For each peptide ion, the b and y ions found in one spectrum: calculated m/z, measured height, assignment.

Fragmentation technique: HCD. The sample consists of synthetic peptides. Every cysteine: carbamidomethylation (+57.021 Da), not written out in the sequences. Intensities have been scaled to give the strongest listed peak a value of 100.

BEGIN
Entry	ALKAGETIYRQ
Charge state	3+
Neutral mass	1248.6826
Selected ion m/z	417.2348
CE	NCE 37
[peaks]
'466.241' '100' y3+, '579.325' '23' y4+,
'303.178' '13' y2+, '937.474' '12' y8+,
'680.373' '10' y5+, '185.128' '8' b2+,
'469.241' '8' y8++, '866.437' '7' y7+,
'671.372' '6' b7+, '147.076' '6' y1+,
'570.325' '6' b6+, '384.261' '4' b4+,
'809.415' '4' y6+, '552.314' '4' b10++,
'313.223' '2' b3+, '533.288' '2' y9++,
'233.624' '1' y3++, '285.666' '1' b6++
END

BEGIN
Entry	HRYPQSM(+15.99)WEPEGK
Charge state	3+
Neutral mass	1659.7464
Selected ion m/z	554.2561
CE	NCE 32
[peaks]
'430.230' '100' y4+, '204.134' '85' y2+,
'616.269' '59' b9++, '341.675' '50' b5++,
'385.191' '35' b6++, '294.167' '28' b2+,
'745.352' '27' y6+, '458.708' '24' b7++,
'147.113' '24' y1+, '682.342' '23' b5+,
'916.409' '20' b7+, '551.748' '19' b8++,
'559.272' '15' y5+, '762.351' '13' y12++,
'457.231' '13' b3+, '602.769' '12' y10++,
'729.317' '12' b11++, '979.419' '11' y8+,
'684.300' '11' y11++, '1231.531' '9' b9+,
'769.374' '7' b6+, '333.177' '7' y3+,
'1102.489' '6' b8+, '664.796' '6' b10++,
'229.119' '6' b3++, '892.387' '5' y7+,
'757.828' '4' b12++, '1204.530' '3' y10+,
'446.697' '3' y7++
END

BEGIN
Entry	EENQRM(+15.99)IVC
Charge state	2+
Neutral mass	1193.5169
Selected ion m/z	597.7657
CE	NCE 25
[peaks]
'179.048' '100' y1+, '1016.483' '63' b8+,
'278.117' '55' y2+, '917.415' '43' b7+,
'459.211' '18' b7++, '936.439' '15' y7+,
'402.669' '11' b6++, '694.337' '11' y5+,
'259.092' '11' b2+, '508.745' '8' b8++,
'804.331' '6' b6+
END

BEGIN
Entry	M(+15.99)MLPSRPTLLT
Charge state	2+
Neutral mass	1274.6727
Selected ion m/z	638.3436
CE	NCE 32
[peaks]
'884.520' '100' y8+, '279.083' '60' b2+,
'997.604' '47' y9+, '1043.538' '26' b9+,
'392.167' '16' b3+, '120.066' '8' y1+,
'522.272' '7' b9++, '930.454' '7' b8+,
'465.730' '6' b8++, '1156.622' '5' b10+,
'233.150' '5' y2+, '732.353' '3' b6+,
'787.467' '3' y7+, '578.815' '2' b10++,
'564.826' '2' y10++, '442.764' '2' y8++,
'1128.645' '2' y10+, '366.680' '1' b6++,
'544.334' '1' y5+, '700.435' '1' y6+
END

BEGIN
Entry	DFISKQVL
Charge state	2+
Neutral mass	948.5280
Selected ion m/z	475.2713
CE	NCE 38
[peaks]
'263.103' '100' b2+, '132.102' '84' y1+,
'574.356' '42' y5+, '719.372' '36' b6+,
'376.187' '23' b3+, '487.324' '20' y4+,
'359.229' '18' y3+, '463.219' '13' b4+,
'231.170' '12' y2+, '687.440' '11' y6+,
'591.314' '5' b5+, '818.441' '4' b7+
END

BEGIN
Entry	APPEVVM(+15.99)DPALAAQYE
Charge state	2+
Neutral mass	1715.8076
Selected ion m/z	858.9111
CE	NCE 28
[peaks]
'311.124' '100' y2+, '1023.482' '63' b10+,
'1136.566' '41' b11+, '1207.603' '31' b12+,
'855.392' '29' b8+, '1278.640' '21' b13+,
'148.060' '18' y1+, '1406.698' '18' b14+,
'494.261' '16' b5+, '593.329' '13' b6+,
'439.182' '12' y3+, '740.365' '12' b7+,
'510.219' '8' y4+, '395.193' '6' b4+,
'169.097' '6' b2+, '952.444' '5' b9+,
'581.257' '5' y5+, '862.430' '4' y8+,
'694.341' '3' y6+, '977.457' '2' y9+
END

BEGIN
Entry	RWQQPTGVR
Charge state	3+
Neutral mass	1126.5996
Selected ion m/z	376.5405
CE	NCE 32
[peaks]
'529.309' '100' y5+, '471.246' '85' b3+,
'175.119' '79' y1+, '343.188' '64' b2+,
'331.209' '62' y3+, '399.206' '61' b6++,
'432.257' '56' y4+, '599.305' '25' b4+,
'274.187' '13' y2+, '265.158' '12' y5++,
'236.127' '10' b3++, '657.368' '2' y6+,
'300.156' '2' b4++, '477.251' '2' b8++,
'172.097' '2' b2++
END

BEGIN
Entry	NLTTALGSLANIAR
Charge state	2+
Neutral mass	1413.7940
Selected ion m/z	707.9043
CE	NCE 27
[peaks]
'801.458' '100' y8+, '914.542' '37' y9+,
'228.134' '27' b2+, '1086.627' '26' y11+,
'1187.674' '24' y12+, '744.436' '18' y7+,
'985.579' '18' y10+, '544.320' '17' y5+,
'501.267' '12' b5+, '329.182' '12' b3+,
'614.351' '11' b6+, '473.283' '10' y4+,
'657.404' '9' y6+, '175.119' '8' y1+,
'594.341' '5' y12++, '246.156' '4' y2+,
'359.240' '3' y3+, '671.372' '3' b7+,
'430.230' '2' b4+
END

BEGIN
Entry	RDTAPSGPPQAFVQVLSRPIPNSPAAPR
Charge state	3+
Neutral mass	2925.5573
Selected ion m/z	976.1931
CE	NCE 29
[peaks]
'1019.563' '100' y10+, '175.119' '71' y1+,
'272.135' '60' b2+, '272.172' '50' y2+,
'954.508' '45' b18++, '444.220' '33' b4+,
'809.426' '33' y8+, '1328.204' '23' b26++,
'1328.222' '23' y26++, '628.305' '21' b6+,
'726.865' '20' b14++, '685.326' '20' b7+,
'511.299' '19' y5+, '1225.596' '19' b12+,
'1059.576' '19' b20++, '598.331' '18' y6+,
'613.302' '17' b12++, '876.457' '16' b17++,
'373.183' '15' b3+
END

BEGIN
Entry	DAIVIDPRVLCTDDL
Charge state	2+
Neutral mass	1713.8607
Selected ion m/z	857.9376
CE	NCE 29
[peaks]
'1088.541' '100' y9+, '300.155' '73' b3+,
'399.224' '31' b4+, '1316.651' '20' y11+,
'1415.720' '15' y12+, '187.071' '14' b2+,
'1203.567' '14' y10+, '247.129' '6' y2+,
'1092.641' '6' b10+, '1252.672' '4' b11+,
'623.234' '4' y5+, '979.557' '3' b9+,
'1353.719' '3' b12+, '132.102' '3' y1+,
'512.308' '3' b5+, '1468.746' '2' b13+,
'463.203' '2' y4+, '362.156' '2' y3+,
'708.364' '2' y12++, '496.247' '1' y8++
END

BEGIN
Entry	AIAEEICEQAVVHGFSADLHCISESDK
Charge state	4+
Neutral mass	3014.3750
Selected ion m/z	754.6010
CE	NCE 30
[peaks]
'185.128' '100' b2+, '797.023' '83' y21+++,
'851.878' '51' y15++, '1195.031' '46' y21++,
'834.718' '42' y22+++, '544.756' '41' y9++,
'838.361' '40' y7+, '944.425' '40' y25+++,
'901.412' '39' y16++, '986.465' '39' y18++,
'1115.504' '37' b10+, '783.349' '30' y14++,
'877.732' '28' y23+++, '256.166' '27' b3+,
'1115.016' '27' y20++, '950.947' '27' y17++,
'488.214' '22' y8++, '565.246' '22' y5+,
'514.251' '21' b5+, '147.113' '21' y1+,
'975.420' '18' y8+, '743.680' '15' y20+++,
'1088.504' '15' y9+, '385.208' '15' b4+,
'349.172' '14' y3+, '1251.573' '14' y22++,
'678.330' '12' y6+, '1050.494' '11' y19++,
'681.304' '9' y12++, '920.746' '6' y24+++,
'1565.690' '5' y14+, '1089.518' '5' b20++,
'657.979' '5' y18+++, '627.335' '5' b6+,
'1316.094' '4' y23++, '568.255' '4' y15+++,
'262.140' '4' y2+, '601.277' '3' y16+++,
'478.214' '3' y4+
END